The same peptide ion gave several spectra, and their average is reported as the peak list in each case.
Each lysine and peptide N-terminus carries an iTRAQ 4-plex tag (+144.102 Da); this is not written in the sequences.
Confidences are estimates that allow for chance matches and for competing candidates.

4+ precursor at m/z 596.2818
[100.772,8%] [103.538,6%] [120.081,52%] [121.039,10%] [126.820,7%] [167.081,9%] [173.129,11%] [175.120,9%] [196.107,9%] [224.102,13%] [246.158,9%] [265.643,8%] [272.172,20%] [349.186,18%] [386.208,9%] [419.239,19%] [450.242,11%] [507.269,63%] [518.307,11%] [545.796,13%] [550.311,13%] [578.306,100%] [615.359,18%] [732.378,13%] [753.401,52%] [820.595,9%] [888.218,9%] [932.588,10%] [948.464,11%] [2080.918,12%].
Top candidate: TFGGAPGFSLGS(+79.97)PLSS(+79.97)PVFPR (55%); or TFGGAPGFS(+79.97)LGSPLSS(+79.97)PVFPR (15%); or TFGGAPGFSLGS(+79.97)PLS(+79.97)SPVFPR (10%); or TFGGAPGFSLGSPLS(+79.97)S(+79.97)PVFPR (10%)
The site of the modification is ambiguous.
Species: Mus musculus
Annotated peaks (top candidate): 175.12 (y1), 272.17 (y2), 419.24 (y3), 518.31 (y4), 615.36 (y5), 246.16 (b1), 450.24 (b3), 507.27 (b4), 578.31 (b5), 732.38 (b7), 386.21 (y7-H3PO4++), 948.46 (b9-H2O), 550.31 (a5), 120.08 (imm. F)

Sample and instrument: Species of origin: Mus musculus. Fragment ions were generated by HCD.